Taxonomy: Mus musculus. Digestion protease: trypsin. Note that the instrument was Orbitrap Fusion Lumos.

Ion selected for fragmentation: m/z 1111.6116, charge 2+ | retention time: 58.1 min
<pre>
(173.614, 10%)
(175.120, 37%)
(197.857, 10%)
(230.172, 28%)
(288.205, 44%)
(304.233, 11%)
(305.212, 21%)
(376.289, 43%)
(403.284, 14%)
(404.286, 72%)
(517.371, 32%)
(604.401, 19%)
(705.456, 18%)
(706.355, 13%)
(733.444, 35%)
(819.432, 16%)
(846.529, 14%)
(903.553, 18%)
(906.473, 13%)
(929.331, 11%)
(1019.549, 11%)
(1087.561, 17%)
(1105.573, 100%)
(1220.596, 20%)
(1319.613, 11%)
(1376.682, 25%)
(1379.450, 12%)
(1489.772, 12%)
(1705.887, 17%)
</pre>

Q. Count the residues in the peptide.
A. The peptide is 18 residues long.

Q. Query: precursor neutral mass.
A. 2221.209 Da, from (m/z − 1.00728) × 2.

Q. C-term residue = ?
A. Arginine, R.

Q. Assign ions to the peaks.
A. 175.120 y1 | 288.205 y2 | 706.355 y6 | 906.473 y8 | 1105.573 y10 | 1220.596 y11 | 1376.682 y13 | 1489.772 y14 | 404.286 b1 | 517.371 b2 | 604.401 b3 | 733.444 b4 | 846.529 b5 | 903.553 b6 | 1087.561 y10-18 | 376.289 a1

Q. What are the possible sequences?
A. (+304.21)-VLSELGVDAQSLSAMEIR, probability 99%

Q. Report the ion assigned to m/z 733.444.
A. The peak at m/z 733.444 is assigned to b4, which represents the first 4 residues (VLSE), charge 1+.